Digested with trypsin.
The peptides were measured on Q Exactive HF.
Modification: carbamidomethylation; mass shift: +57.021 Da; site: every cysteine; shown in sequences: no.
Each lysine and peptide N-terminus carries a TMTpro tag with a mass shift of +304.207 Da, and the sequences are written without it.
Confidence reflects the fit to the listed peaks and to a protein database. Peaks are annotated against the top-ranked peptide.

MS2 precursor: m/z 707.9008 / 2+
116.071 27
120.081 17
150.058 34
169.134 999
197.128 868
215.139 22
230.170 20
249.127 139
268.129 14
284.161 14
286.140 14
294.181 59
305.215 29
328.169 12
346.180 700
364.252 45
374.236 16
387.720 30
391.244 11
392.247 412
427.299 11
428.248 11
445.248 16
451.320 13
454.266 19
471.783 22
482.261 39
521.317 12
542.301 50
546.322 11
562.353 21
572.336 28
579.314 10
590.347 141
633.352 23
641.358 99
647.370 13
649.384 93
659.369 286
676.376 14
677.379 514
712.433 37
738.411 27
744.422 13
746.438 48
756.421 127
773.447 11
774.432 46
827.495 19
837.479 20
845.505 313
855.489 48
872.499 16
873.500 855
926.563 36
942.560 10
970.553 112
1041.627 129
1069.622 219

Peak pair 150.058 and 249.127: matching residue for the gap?
The residue matching the gap of 99.069 is valine (V), residue mass 99.068.

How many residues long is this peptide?
The peptide has 11 residues.

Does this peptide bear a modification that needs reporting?
No.

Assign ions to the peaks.
150.058 -> y1 +M; 249.127 -> y2 +V; 346.180 -> y3 +P; 445.248 -> y4 +V; 542.301 -> y5 +P; 392.247 -> b1 +S; 590.347 -> b3 +PT; 677.379 -> b4 +S; 774.432 -> b5 +P; 873.500 -> b6 +V; 970.553 -> b7 +P; 1069.622 -> b8 +V; 328.169 -> y3-H2O; 572.336 -> b3-H2O; 659.369 -> b4-H2O; 756.421 -> b5-H2O; 855.489 -> b6-H2O; 364.252 -> a1; 562.353 -> a3; 649.384 -> a4; 746.438 -> a5; 845.505 -> a6; 942.560 -> a7; 1041.627 -> a8; 169.134 -> internal PV-CO; 197.128 -> internal PV; 268.129 -> internal PTS-H2O; 284.161 -> internal SPV; 286.140 -> internal PTS; 294.181 -> internal PVP; 482.261 -> internal PTSPV; 579.314 -> internal PTSPVP; 305.215 -> whole tag

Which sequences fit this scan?
SPTSPVPVPVM
ID confidence: firm

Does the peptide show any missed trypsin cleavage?
Zero missed sites.

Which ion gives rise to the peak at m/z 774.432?
m/z 774.432 is labelled b5, which refers to the first 5 residues (SPTSP), charge 1+.